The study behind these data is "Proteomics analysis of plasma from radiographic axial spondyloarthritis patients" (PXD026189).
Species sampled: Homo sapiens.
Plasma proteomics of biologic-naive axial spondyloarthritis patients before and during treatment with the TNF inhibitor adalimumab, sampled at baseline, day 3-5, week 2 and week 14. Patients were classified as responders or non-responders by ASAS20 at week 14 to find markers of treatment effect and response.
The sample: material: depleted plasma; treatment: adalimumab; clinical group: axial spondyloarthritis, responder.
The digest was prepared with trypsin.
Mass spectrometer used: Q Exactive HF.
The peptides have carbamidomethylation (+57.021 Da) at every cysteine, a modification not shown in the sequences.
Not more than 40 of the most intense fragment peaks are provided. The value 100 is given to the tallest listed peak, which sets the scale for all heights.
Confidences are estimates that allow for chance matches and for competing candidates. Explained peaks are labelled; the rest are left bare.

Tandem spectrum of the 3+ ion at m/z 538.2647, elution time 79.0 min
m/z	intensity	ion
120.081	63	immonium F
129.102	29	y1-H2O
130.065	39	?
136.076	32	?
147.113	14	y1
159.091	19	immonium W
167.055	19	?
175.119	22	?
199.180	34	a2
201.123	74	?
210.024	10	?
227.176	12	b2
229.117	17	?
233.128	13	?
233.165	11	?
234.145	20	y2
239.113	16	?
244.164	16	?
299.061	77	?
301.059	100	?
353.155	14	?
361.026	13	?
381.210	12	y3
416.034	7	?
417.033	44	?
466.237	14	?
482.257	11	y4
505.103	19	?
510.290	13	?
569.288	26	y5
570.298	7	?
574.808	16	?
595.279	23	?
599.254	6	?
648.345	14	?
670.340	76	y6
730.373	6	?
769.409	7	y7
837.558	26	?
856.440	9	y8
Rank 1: LLDNWDSVTSTFSK
Match confidence: almost certain
Monoisotopic mass: 1611.7781 Da
Error: -3.6 ppm
Share of listed intensity explained: 33%
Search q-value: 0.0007
Protein: Apolipoprotein A-I (APOA1, P02647)
Location: 70-83
Organism: Homo sapiens
Measured neutral mass: 1611.772 Da
Order not fixed by the main ion series: D3-D6